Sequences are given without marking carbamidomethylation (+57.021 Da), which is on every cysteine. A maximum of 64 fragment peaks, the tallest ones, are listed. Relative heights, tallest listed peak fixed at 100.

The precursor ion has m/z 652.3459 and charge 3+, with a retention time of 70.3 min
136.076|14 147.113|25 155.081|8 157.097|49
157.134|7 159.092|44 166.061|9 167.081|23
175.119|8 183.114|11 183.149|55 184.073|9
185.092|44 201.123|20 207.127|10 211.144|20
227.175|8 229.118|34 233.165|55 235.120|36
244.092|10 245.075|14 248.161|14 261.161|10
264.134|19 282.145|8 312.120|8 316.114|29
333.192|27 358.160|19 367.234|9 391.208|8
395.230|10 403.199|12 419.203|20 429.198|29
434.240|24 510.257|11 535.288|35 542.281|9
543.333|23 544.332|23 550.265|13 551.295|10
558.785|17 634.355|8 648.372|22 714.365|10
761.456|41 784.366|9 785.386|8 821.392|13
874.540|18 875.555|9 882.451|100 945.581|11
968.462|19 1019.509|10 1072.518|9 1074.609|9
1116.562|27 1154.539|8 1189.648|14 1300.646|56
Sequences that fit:
1) FIPSPIPSPHPAYAFWK - 0.99
Molecular formula: C99H135N21O21
Theoretical neutral mass: 1954.0141 Da
Precursor error: +0.9 ppm
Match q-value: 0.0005
Measured neutral mass: 1954.016 Da
Cleavage: one end was not made by the enzyme
Explained peaks: 136.076 = Imm-Y, 147.113 = y1, 159.092 = Imm-W, 233.165 = a2, 261.161 = b2, 264.134 = PSP-H2O internal, 282.145 = PSP internal, 333.192 = y2, 395.230 = IPSP internal, 403.199 = PAYA internal, 419.203 = PSPH internal, 510.257 = y8 2+, 550.265 = PAYAF internal, 551.295 = y4, 558.785 = y9 2+, 714.365 = y5, 882.451 = y7, 1019.509 = y8, 1116.562 = y9, 1300.646 = y11

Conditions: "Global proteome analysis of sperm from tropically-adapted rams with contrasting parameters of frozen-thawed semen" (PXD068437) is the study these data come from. Taxonomy: Ovis aries. The sample: strain: hair sheep. The protease used was trypsin. The spectra were recorded on Q Exactive Plus.